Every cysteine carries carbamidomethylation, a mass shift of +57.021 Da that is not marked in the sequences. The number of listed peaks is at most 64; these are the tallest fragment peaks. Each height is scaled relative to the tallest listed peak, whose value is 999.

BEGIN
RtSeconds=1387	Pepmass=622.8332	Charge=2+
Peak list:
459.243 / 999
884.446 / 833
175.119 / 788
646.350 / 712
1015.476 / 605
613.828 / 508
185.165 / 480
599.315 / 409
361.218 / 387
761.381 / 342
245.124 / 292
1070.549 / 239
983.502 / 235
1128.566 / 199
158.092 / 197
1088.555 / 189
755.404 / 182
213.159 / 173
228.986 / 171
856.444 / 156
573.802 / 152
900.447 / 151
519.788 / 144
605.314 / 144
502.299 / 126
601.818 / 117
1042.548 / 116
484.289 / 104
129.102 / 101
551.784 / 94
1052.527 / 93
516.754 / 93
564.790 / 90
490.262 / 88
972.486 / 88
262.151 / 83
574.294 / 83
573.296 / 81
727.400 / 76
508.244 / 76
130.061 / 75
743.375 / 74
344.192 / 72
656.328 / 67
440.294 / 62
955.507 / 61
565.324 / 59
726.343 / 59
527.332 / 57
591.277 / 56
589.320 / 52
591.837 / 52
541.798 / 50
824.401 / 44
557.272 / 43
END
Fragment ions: {"y1 +R": 175.119, "y2 +S": 262.151, "y3 +V": 361.218, "y4 +E": 490.262, "y5 +V": 589.320, "y6 +G": 646.350, "y7 +D": 761.381, "y8++ +R": 459.243, "y9++ +D": 516.754, "y10++ +L": 573.296, "b2 +VL": 213.159, "b4 +DR": 484.289, "b5 +D": 599.315, "b6 +G": 656.328, "b7 +V": 755.404, "b8 +E": 884.446, "b9 +V": 983.502, "b10 +S": 1070.549, "y1-NH3": 158.092, "y2-NH3": 245.124, "y3-NH3": 344.192, "y7-H2O": 743.375, "y8-NH3": 900.447, "y9-NH3": 1015.476, "y9-NH3++": 508.244, "y10-NH3": 1128.566, "y10-NH3++": 564.790, "b10-H2O": 1052.527, "a2": 185.165, "a10": 1042.548, "prec-H2O++": 613.828}
Possible peptides:
#1 VLDRDGVEVSR [confident, 99%]
Calculated mass: 1243.6521 Da | Error: -0.2 ppm | Matched intensity: 80% | Bonds covered: 10 of 10 | Neutral mass: 1243.652 Da | Order taken from the database: none

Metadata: Recorded for this sample: organism: Metallosphaera javensis and Candidatus Micrarchaeota ARM-1; material: whole cells; treatment: co-culture with symbiont ARM-1. Enzyme used for proteolysis: trypsin. The instrument in this experiment was Orbitrap Exploris 480; ions were fragmented by HCD.